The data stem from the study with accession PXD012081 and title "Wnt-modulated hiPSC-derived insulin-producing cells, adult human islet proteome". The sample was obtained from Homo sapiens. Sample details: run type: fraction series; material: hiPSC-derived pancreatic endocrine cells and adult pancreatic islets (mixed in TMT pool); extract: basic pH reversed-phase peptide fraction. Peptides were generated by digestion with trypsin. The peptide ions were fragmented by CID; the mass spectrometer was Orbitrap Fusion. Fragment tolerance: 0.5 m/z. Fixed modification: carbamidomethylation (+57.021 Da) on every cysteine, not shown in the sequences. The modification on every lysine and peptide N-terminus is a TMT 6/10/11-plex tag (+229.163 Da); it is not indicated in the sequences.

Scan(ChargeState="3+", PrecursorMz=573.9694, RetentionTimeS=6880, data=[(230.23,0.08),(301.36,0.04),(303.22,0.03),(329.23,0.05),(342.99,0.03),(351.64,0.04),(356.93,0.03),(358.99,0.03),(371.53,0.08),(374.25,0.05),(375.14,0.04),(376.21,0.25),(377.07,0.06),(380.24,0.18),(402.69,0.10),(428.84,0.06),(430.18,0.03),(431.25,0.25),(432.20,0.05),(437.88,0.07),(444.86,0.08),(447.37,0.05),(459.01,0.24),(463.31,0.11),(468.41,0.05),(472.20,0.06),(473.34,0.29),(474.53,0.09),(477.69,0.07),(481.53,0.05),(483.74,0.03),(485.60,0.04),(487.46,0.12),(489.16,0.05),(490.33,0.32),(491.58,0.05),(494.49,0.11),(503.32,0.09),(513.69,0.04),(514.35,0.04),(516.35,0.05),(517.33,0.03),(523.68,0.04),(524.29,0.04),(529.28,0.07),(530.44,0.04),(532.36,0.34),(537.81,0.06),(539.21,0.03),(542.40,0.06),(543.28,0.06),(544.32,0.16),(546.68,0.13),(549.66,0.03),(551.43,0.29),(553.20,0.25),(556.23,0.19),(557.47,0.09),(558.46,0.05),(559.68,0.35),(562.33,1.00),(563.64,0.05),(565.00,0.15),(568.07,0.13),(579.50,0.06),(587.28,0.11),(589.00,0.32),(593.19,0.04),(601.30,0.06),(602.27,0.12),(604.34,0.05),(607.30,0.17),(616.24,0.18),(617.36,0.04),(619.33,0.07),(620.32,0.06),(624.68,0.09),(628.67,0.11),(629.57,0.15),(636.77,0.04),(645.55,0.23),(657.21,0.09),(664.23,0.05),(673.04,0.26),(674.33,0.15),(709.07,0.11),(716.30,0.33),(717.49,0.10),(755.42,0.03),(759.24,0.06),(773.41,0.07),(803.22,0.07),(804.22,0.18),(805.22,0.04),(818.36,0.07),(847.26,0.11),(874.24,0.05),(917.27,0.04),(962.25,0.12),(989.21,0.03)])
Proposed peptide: MPACNIM[Oxidation]LLGAQR 0.90
PTMs: oxidation on M7 | Formula: C69[13C]4H127N20[15N]O20S3 | Theoretical neutral mass: 1718.8833 Da | Matched intensity: 20% | Bonds covered: 7 of 12 | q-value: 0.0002 | Protein match: U4/U6 small nuclear ribonucleoprotein Prp31 (PRPF31, Q8WWY3) | Protein positions: 244-256 | Organism: Homo sapiens | Neutral mass: 1718.886 Da | Order not fixed by the main ion series: M1-A3, C4-I6, Q12-R13
Peaks accounted for: y2 303.22; y3 374.25; y4 431.25; y5 544.32; y6 657.21; y7^2+ 402.69; b3 529.28; b6^2+ 459.01; b7^2+ 532.36; b8^2+ 589.00; b9^2+ 645.55; b10^2+ 674.33; parent-H2O^3+ 568.07; y4 13C 432.20